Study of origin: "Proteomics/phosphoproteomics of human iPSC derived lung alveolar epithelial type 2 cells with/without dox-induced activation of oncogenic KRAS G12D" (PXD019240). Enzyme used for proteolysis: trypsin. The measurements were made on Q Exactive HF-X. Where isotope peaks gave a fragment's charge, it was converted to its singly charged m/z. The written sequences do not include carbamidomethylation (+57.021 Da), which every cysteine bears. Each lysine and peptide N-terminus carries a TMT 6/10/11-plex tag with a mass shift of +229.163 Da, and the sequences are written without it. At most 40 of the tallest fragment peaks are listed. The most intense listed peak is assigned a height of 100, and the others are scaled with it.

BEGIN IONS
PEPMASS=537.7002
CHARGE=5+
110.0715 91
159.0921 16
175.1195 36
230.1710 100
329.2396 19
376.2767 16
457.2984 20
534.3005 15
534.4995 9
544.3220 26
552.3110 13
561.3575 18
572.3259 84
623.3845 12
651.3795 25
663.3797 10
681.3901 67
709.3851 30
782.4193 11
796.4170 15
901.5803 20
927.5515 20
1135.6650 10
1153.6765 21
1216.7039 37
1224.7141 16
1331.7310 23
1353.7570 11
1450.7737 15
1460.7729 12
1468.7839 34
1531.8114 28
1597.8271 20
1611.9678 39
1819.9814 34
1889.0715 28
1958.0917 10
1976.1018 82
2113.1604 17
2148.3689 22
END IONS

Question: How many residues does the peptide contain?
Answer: 17 residues.

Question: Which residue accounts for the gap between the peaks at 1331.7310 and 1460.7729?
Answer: Measured gap 129.0419 versus residue mass 129.0426: a match to glutamate (E).

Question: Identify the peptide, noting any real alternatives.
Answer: VQDHSKAEDEWKAQVAR
How sure: 99%

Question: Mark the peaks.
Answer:
  175.12 y1
  544.32 y5
  901.58 y6
  1216.70 y8
  1331.73 y9
  1460.77 y10
  1531.81 y11
  1889.07 y12
  1976.10 y13
  2113.16 y14
  329.24 b1
  457.30 b2
  572.33 b3
  709.39 b4
  796.42 b5
  1153.68 b6
  1224.71 b7
  1353.76 b8
  1468.78 b9
  1597.83 b10
  1958.09 y13-H2O
  1135.67 b6-H2O
  1450.77 b9-H2O
  681.39 a4
  534.30 p-NH3^5
  110.07 immonium H
  159.09 immonium W
  230.17 whole tag
  534.50 p-NH3^5 13C

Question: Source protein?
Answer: Nuclear mitotic apparatus protein 1 (NUMA1, Q14980), residues 1199 to 1215.

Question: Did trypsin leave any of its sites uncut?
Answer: 2 (after K6 and K12).

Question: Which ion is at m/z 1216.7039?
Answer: Identity of m/z 1216.7039: y8 - the last 8 residues (EWKAQVAR), charge 1+.